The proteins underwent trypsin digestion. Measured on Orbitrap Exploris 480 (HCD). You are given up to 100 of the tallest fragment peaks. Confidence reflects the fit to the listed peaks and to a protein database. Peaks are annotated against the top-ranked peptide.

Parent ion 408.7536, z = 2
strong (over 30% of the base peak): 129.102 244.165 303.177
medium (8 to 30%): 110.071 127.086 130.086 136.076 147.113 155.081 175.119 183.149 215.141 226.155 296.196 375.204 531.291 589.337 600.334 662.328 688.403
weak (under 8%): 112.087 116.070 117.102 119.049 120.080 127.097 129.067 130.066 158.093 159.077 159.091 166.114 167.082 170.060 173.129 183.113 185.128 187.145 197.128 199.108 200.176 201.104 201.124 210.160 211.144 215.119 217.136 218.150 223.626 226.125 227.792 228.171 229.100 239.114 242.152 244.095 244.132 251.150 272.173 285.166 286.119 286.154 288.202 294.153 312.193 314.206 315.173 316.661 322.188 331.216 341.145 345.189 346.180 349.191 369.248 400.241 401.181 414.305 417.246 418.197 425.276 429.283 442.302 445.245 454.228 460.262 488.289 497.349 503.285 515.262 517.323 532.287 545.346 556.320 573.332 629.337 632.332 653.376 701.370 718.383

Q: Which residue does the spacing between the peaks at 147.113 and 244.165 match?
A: Gap: 97.052 | Match: proline (P) | Residue mass: 97.053

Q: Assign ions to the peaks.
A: y1 147.113 | y2 244.165 | y4 488.289 | y6 688.403 | b4 460.262 | y1-H2O 129.102 | y1-NH3 130.086 | y2-H2O 226.155 | b2-NH3 199.108 | b3-NH3 312.193 | b5-NH3 556.320 | precursor-NH3++ 400.241 | internal SIML 445.245

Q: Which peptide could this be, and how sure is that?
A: KSIMLPK (98%)

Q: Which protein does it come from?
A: Interferon gamma receptor 1 (Ifngr1, P15261), residues 286 to 292.

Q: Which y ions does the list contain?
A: y1, y2, y4 and y6.